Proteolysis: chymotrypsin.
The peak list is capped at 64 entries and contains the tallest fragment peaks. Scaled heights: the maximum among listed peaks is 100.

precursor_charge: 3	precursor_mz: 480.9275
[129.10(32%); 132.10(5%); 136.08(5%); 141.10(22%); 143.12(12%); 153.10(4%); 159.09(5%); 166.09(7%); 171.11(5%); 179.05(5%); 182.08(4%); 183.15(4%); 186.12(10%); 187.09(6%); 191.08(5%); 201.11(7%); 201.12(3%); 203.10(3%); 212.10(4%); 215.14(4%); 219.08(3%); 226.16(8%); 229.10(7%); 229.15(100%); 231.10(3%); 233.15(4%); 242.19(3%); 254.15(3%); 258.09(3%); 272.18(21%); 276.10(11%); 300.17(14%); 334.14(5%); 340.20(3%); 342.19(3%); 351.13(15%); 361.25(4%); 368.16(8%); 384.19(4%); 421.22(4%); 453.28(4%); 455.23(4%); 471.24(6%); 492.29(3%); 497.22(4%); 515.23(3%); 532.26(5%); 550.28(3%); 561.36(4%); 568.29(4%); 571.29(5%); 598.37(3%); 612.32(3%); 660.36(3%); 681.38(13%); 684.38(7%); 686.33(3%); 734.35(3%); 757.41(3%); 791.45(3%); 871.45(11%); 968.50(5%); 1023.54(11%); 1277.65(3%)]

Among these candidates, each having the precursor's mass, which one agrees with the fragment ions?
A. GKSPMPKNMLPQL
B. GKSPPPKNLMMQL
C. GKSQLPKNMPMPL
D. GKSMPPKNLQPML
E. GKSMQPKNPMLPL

Option: E; peptide: GKSMQPKNPMLPL.

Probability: 0.99
Peaks accounted for: {"132.10": "y1", "186.12": "b2", "229.15": "y2", "340.20": "int PKN", "342.19": "int PML", "471.24": "int KNPM", "515.23": "b5-NH3", "532.26": "b5", "550.28": "b10^2+", "568.29": "int PKNPM", "681.38": "int PKNPML", "684.38": "y6", "757.41": "b7", "871.45": "b8", "968.50": "b9"}